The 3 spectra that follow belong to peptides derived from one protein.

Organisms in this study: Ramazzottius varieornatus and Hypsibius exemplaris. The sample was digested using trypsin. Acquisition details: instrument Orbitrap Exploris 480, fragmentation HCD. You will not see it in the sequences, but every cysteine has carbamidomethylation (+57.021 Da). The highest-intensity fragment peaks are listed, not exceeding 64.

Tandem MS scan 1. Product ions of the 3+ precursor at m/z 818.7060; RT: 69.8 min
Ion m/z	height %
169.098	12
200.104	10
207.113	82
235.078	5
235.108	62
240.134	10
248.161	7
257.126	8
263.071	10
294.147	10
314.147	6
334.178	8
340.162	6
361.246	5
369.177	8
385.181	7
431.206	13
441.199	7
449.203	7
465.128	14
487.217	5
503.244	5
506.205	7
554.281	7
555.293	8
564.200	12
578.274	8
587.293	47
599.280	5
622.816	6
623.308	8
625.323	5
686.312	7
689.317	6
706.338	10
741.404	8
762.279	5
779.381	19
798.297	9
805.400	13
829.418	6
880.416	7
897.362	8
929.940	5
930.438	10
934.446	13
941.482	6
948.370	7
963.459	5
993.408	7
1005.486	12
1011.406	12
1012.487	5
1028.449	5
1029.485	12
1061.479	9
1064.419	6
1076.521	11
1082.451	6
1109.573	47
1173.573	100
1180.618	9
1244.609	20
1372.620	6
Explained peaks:
169.10: internal AP
200.10: internal AQ
207.11: a2+
235.11: b2+
240.13: internal APA
257.13: internal GAQ
263.07: internal DM(+15.99)
294.15: y2+
314.15: internal GGAQ
334.18: b3+
369.18: internal PAAE
431.21: y3+
449.20: b4+
465.13: internal DM(+15.99)SD
503.24: y8++
555.29: y10-CH4SO++
578.27: y4+
587.29: y10++
622.82: y11++
689.32: y5-NH3+
706.34: y5+
741.40: y6-CH4SO+
779.38: y15++
798.30: b7+
805.40: y6+
897.36: b8+
929.94: y18++
930.44: y18++ M+1
934.45: y7+
941.48: y8-CH4SO+
993.41: b10-H2O+
1005.49: y8+
1011.41: b10+
1064.42: b11-H2O+
1076.52: y9+
1082.45: b11+
1109.57: y10-CH4SO+
1173.57: y10+
1180.62: y11-CH4SO+
1244.61: y11+
Putative peptide: SFVDM(+15.99)SDVGGAQAPAAEVQFHM(+15.99)K
ID confidence: confident

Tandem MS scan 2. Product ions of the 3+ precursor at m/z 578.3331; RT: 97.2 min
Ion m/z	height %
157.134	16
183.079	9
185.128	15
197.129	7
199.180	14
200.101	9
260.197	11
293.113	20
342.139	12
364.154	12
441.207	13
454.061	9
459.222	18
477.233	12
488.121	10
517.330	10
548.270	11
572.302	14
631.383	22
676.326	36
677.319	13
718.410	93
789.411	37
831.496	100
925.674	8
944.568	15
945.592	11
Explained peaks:
157.13: a2+
185.13: b2+
200.10: internal AQ
260.20: y2+
293.11: internal YE
459.22: b4-H2O+
477.23: b4+
517.33: y5+
548.27: b5+
631.38: y6+
676.33: b6+
718.41: y7+
789.41: b7+
831.50: y8+
944.57: y9+
Putative peptide: LAYEAQLIISNSAVIK
ID confidence: confident

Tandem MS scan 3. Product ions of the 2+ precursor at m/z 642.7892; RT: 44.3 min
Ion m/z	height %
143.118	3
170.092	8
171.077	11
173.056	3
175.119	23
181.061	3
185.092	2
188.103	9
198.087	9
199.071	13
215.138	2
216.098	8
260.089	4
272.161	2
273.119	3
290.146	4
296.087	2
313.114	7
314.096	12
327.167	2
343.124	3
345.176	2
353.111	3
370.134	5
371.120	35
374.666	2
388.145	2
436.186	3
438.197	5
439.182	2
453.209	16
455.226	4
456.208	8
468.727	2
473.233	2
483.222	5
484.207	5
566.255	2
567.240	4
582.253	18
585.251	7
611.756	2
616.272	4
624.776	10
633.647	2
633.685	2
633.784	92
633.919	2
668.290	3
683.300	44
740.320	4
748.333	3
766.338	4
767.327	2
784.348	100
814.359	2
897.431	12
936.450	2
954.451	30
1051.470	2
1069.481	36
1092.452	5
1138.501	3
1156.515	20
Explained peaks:
173.06: internal DG
175.12: y1+
188.10: a2+
198.09: b2-H2O+
199.07: b2-NH3+
215.14: internal LT
216.10: b2+
260.09: internal SDG
272.16: internal GLT
273.12: y2-NH3+
290.15: y2+
313.11: b3-H2O+
314.10: b3-NH3+
370.13: b4-H2O+
371.12: b4-NH3+
388.15: b4+
436.19: y3-NH3+
453.21: y3+
468.73: y8-H2O++
483.22: b5-H2O+
484.21: b5-NH3+
582.25: y4+
585.25: b6-NH3+
633.78: p-H2O++
683.30: y5+
766.34: y6-H2O+
767.33: y6-NH3+
784.35: y6+
814.36: b8-H2O+
897.43: y7+
936.45: y8-H2O+
954.45: y8+
1051.47: y9-H2O+
1069.48: y9+
1092.45: b10-H2O+
1138.50: y10-H2O+
1156.52: y10+
Putative peptide: QSDGLTTEYDR
ID confidence: confident

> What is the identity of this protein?
Endoplasmic reticulum transmembrane protein (RvY_05337-1, A0A1D1UUN3, Ramazzottius varieornatus).

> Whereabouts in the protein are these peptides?
SFVDMSDVGGAQAPAAEVQFHMK (75-97), LAYEAQLIISNSAVIK (125-140), QSDGLTTEYDR (204-214).

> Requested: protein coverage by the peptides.
Residue count: 50 covered of 239 total (21%).